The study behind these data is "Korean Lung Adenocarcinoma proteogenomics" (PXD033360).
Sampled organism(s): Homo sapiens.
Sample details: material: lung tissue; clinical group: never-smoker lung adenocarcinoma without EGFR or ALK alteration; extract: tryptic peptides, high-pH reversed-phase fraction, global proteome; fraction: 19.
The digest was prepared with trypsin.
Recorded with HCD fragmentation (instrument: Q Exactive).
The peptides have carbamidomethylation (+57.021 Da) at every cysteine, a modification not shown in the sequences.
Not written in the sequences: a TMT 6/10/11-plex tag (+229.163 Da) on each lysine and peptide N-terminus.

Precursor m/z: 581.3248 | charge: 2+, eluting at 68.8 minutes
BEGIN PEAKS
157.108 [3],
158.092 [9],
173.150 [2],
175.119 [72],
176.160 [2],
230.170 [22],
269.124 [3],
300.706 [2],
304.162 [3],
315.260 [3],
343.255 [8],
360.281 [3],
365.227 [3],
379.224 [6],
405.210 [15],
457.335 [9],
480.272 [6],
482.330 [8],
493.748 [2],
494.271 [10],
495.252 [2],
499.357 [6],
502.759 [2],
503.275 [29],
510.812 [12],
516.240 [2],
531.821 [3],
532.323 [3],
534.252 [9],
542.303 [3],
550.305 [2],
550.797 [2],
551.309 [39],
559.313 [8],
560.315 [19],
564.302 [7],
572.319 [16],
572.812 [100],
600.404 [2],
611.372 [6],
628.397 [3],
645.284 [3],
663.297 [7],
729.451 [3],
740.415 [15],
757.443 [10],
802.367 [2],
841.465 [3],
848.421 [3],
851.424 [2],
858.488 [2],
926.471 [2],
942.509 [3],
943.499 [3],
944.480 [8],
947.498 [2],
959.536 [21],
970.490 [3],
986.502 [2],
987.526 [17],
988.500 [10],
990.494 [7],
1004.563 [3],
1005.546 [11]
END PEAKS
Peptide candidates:
* LREETER (confident)
Mods: only the fixed ones
Molecular formula: C45[13C]4H85N14[15N]O17
Precursor error: -0.2 ppm
Share of listed intensity explained: 63%
Cleavages seen: 6 of 6
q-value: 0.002
Neutral mass: 1160.635 Da
Stretches of unproven order: none
Interpreted peaks: y1-H2O 157.11 | y1-NH3 158.09 | y1 175.12 | intact tag 230.17 | y2 304.16 | a1 315.26 | b1 343.26 | b4++ 379.22 | y3 405.21 | b2-NH3 482.33 | b6++ 494.27 | b2 499.36 | y4-H2O 516.24 | y4 534.25 | parent-H2O++ 572.32 | parent-NH3++ 572.81 | a3 600.40 | b3-NH3 611.37 | b3 628.40 | y5-H2O 645.28 | y5 663.30 | a4 729.45 | b4-NH3 740.42 | b4 757.44 | y6-NH3 802.37 | b5-NH3 841.47 | b5 858.49 | a6 959.54 | b6 987.53